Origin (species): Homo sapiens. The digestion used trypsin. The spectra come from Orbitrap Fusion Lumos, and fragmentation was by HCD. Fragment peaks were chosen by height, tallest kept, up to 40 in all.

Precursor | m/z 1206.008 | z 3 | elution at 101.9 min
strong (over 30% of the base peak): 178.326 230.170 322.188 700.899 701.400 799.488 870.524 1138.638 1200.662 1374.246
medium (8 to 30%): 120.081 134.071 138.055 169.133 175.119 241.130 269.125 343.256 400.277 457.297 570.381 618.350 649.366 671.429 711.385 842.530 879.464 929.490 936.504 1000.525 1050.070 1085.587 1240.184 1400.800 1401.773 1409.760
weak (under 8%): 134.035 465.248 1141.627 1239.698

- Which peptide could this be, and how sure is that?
  [+229.1629]-LGGLTQAPGNPVLAVQINQDK[+229.1629]NFAFLEFR (prob. 99%)

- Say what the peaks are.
  y1 (175.119) | y2 (322.188) | y5 (711.385) | y7 (929.490) | y7^2 (465.248) | y9 (1400.800) | y9^2 (700.899) | y12^2 (879.464) | y17^2 (1141.627) | y19^2 (1239.698) | b1 (343.256) | b2 (400.277) | b3 (457.297) | b4 (570.381) | b5 (671.429) | b6 (799.488) | b7 (870.524) | b10 (1138.638) | a7 (842.530) | internal-PGN (269.125) | F immonium (120.081) | cleaved tag (230.170) | y9^2+i (701.400)

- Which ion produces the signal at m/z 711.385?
  It is y5 at m/z 711.385: the last 5 residues (FLEFR), charge 1+.

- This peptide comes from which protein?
  Splicing factor U2AF 65 kDa subunit (U2AF2, P26368), residues 175 to 203.

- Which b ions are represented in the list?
  b1, b2, b3, b4, b5, b6, b7 and b10.